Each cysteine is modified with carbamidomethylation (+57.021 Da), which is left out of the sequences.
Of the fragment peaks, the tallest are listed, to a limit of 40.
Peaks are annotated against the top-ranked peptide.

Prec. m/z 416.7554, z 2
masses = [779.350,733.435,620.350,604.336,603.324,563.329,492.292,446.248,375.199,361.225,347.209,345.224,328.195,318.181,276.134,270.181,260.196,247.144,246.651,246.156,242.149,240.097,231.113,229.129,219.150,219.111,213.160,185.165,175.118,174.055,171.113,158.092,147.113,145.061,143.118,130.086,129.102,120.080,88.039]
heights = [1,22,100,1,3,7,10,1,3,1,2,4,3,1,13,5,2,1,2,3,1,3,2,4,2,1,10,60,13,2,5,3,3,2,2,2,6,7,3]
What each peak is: y1 = 175.118, y2 = 246.156, y3 = 345.224, y4 = 492.292, y4²⁺ = 246.651, y5 = 563.329, y6 = 620.350, y7 = 733.435, b2 = 213.160, b3 = 270.181, y1-NH3 = 158.092, y2-NH3 = 229.129, y3-NH3 = 328.195, y6-NH3 = 603.324, a2 = 185.165, int. LG-CO = 143.118, int. LG = 171.113, int. AF = 219.111, int. FV-CO = 219.150, int. LGA = 242.149, int. FV = 247.144, int. GAF = 276.134, int. AFV = 318.181, int. GAFV = 375.199, immonium F = 120.080
Interpretation: VLGAFVAR
Est. probability: 99%
Other contenders: none close
Mods: none; Formula: C39H65N11O9; Calculated monoisotopic mass: 831.4967 Da; Backbone bonds with an ion: 7 of 7; Protein match: Glutathione S-transferase enzyme with thioredoxin-like domain protein (gst, Q1LDI5)

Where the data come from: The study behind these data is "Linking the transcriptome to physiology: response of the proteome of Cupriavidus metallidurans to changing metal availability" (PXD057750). Sampled organism(s): Cupriavidus metallidurans CH34. The digesting enzyme was trypsin. Measured on Orbitrap Exploris 480 (HCD).